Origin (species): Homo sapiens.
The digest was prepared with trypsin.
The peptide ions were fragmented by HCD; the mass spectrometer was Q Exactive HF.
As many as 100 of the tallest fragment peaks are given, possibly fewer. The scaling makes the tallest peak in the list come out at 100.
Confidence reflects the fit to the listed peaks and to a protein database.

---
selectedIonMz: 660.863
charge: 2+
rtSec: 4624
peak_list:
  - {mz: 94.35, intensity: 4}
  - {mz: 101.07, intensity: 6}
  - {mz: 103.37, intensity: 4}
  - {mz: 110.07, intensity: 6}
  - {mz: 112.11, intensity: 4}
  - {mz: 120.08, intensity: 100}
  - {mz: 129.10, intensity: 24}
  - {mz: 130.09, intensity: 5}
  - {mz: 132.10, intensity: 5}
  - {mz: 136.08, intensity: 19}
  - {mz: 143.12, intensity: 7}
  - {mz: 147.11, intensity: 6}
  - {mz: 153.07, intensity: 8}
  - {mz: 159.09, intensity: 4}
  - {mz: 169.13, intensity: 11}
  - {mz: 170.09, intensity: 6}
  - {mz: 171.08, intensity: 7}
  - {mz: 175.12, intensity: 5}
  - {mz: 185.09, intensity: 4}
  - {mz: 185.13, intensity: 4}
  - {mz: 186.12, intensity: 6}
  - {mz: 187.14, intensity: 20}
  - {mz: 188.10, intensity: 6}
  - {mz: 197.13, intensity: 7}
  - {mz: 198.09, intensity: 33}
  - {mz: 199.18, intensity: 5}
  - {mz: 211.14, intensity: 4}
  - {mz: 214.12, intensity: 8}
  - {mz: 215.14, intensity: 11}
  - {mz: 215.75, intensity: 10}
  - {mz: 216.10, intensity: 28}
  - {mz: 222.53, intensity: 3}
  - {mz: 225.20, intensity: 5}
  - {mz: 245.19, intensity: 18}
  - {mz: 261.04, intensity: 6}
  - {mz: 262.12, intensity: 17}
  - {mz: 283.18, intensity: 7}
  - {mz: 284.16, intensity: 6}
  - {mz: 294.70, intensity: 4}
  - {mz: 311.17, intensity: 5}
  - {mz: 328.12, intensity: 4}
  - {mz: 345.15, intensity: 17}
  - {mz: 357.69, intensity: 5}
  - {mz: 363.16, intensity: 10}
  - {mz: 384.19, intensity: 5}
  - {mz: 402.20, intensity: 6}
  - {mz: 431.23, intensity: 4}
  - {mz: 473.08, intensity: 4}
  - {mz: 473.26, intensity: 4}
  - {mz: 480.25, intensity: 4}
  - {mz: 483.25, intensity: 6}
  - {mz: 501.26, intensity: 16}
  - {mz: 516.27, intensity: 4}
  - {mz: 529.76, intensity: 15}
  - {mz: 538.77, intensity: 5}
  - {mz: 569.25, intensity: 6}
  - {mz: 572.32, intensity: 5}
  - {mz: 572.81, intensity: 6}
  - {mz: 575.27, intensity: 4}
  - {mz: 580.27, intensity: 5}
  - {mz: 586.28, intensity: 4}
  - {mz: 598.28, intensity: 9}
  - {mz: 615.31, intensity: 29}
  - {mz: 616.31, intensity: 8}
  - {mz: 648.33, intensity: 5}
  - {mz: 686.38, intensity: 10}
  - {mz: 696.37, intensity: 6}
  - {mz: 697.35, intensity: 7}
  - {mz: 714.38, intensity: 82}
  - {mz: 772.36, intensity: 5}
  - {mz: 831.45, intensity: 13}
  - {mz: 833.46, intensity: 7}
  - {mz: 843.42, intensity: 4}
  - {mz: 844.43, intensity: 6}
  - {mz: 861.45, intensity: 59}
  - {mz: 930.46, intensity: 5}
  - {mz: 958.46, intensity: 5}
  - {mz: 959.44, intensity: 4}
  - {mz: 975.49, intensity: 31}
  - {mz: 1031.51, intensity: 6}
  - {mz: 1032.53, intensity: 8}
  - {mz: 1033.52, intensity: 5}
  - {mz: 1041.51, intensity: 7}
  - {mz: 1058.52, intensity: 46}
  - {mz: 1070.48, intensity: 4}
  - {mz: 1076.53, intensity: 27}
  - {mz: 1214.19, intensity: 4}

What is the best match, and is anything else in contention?
KGTDVNVFNTIL, probability 0.99

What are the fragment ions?
120.08 → immonium F
132.10 → y1
186.12 → b2
187.14 → TI-CO internal
188.10 → NT-CO internal
197.13 → TI-H2O internal
198.09 → NT-H2O internal
214.12 → VN internal
215.14 → TI internal
216.10 → NT internal
245.19 → y2
262.12 → FN internal
357.69 → b7²⁺
363.16 → FNT internal
384.19 → b4-H2O
402.20 → b4
431.23 → b8²⁺
483.25 → b5-H2O
501.26 → b5
529.76 → b10-H2O²⁺
538.77 → b10²⁺
598.28 → b6-NH3
615.31 → b6
686.38 → a7
696.37 → b7-H2O
697.35 → b7-NH3
714.38 → b7
843.42 → b8-H2O
844.43 → b8-NH3
861.45 → b8
958.46 → b9-NH3
975.49 → b9
1058.52 → b10-H2O
1076.53 → b10

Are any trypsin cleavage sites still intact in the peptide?
1 found, after K1.

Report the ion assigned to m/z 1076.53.
mz=1076.53; ion=b10; description=the first 10 residues (KGTDVNVFNT), charge 1+

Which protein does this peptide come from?
Annexin A1 (ANXA1, P04083), residues 214 to 225.